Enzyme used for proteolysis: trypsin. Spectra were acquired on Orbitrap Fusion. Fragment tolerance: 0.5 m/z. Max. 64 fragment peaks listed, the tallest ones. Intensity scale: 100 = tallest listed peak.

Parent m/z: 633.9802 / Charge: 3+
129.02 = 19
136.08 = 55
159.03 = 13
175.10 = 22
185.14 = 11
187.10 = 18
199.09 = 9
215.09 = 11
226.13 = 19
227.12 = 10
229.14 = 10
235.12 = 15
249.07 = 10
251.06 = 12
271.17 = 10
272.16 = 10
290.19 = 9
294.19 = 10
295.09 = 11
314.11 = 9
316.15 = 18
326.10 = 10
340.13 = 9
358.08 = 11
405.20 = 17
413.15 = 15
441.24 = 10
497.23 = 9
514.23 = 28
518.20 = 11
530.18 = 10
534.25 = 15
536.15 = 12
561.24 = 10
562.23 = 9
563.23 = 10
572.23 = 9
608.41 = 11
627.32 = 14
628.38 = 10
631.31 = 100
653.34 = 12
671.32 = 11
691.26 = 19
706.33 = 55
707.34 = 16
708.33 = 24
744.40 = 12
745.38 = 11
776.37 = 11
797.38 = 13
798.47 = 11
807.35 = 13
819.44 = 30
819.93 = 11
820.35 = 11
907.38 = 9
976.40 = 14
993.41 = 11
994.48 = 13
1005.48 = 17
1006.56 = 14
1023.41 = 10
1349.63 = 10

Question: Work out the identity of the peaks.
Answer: y1 (175.10), y3 (405.20), y4 (534.25), y5 (631.31), y5++ (316.15), y6 (744.40), y7 (907.38), b5++ (290.19), b6 (708.33), b7 (807.35), b9 (993.41), b9++ (497.23), y8-NH3 (1005.48), b2-NH3 (249.07), b5-H2O (561.24), b6-NH3 (691.26), imm Y (136.08)

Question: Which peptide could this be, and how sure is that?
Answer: QHLAEEVADYLPEMVR
Assignment confidence: almost certain

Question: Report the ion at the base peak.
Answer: m/z 631.31 is identified as y5, representing the last 5 residues (PEMVR), charge 1+.

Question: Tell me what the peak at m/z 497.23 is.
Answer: m/z: 497.23 | Ion: b9++ | Description: the first 9 residues (QHLAEEVAD), charge 2+